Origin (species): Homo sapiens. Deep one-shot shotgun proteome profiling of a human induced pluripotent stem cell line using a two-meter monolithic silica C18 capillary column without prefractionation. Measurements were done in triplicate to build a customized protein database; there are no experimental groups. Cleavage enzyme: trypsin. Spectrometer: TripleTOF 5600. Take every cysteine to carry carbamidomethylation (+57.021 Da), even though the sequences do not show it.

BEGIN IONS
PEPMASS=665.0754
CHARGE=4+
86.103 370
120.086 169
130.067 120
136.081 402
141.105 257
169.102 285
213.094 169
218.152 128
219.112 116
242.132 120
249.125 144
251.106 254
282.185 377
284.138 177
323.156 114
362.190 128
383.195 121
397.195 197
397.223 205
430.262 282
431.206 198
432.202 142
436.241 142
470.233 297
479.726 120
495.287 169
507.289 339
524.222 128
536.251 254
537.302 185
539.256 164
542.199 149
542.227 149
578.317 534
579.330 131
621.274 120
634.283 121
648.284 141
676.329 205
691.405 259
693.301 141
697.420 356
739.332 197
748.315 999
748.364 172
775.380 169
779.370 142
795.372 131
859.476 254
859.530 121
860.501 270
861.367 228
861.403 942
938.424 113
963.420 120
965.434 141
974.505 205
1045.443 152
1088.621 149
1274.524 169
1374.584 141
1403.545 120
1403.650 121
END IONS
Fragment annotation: 218.152: y2 +AK, 507.289: y5 +AAF, 578.317: y6 +A, 691.405: y7 +I, 430.262: y9++ +PA, 974.505: y10 +D, 536.251: b4, 748.315: b6 +PD, 861.403: b7 +L, 431.206: b7++, 479.726: b8++ +P, 693.301: b13-NH3++, 251.106: a2, 470.233: internal TRPD, 495.287: internal PAIAAA
Sequences that fit:
  DYTRPDLPSGDGQPALDPAIAAAFAK, probability 0.90
Mods: none; Theoretical neutral mass: 2656.3133 Da; Cleavages seen: 10 of 25; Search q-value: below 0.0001; Taxon: Homo sapiens; Order not shown by the fragments: D1-R4, P5-D6, S9-L16, P18-A19, A22-F24, A25-K26